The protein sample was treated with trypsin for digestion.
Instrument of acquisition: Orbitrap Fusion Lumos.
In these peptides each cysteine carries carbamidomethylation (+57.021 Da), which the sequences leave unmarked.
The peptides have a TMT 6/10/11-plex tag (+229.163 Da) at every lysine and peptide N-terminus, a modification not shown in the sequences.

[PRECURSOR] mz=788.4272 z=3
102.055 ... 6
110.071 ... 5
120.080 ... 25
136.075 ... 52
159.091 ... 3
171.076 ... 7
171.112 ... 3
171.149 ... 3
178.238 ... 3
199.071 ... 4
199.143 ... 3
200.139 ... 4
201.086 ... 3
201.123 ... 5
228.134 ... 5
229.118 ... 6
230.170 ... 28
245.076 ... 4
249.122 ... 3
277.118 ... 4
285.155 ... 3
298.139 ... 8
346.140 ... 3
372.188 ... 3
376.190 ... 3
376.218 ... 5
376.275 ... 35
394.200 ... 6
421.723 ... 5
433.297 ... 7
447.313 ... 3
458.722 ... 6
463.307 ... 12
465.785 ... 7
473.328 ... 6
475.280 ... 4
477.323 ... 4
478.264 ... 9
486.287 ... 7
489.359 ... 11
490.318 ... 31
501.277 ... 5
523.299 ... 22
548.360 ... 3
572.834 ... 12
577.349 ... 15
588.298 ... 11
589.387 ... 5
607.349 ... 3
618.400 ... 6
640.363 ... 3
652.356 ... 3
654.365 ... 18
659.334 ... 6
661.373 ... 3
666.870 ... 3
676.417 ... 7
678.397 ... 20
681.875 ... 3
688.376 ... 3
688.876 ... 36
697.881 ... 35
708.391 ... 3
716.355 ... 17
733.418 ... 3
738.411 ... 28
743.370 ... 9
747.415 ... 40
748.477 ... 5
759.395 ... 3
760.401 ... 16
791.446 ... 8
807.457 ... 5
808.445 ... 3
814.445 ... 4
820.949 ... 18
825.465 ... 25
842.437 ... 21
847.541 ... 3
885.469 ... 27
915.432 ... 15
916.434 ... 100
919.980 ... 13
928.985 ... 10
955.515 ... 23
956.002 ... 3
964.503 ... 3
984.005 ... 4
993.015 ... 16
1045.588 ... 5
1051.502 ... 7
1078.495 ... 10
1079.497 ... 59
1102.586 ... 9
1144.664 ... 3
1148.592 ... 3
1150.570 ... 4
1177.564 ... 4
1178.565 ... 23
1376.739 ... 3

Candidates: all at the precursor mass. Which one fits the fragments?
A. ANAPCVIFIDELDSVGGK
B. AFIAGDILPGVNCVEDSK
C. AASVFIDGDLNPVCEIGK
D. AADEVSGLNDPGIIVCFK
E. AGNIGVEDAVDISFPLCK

Answer: A (ANAPCVIFIDELDSVGGK). Count the b and y ions that match: 12 for A, 2 for B, 2 for C, 1 for D and 2 for E.

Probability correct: 99%
Ion assignments: 102.055 Imm-E; 120.080 Imm-F; 230.170 cleaved tag; 376.275 y1+; 433.297 y2+; 486.287 b3+; 490.318 y3+; 589.387 y4+; 676.417 y5+; 743.370 b5+; 791.446 y6+; 814.445 a6+; 842.437 b6+; 955.515 b7+; 1102.586 b8+; 1148.592 y9+